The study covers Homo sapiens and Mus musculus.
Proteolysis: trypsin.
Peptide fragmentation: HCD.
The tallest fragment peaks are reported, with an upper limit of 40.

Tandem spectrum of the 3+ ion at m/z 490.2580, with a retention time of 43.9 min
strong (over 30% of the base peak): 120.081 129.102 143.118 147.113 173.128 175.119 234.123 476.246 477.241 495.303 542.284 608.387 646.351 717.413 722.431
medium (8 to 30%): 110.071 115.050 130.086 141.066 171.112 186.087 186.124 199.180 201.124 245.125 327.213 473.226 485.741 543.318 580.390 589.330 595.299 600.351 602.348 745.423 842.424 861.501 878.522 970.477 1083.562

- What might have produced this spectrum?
  GGASIIQCHILNDK 99%

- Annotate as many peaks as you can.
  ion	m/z
y9^2+	542.284
y1	147.113
y1-H2O	129.102
y7	842.424
b3	186.087
y8	970.477
b2	115.050
Imm-H	110.071
y9	1083.562
y1-NH3	130.086
y8^2+	485.741
y5	602.348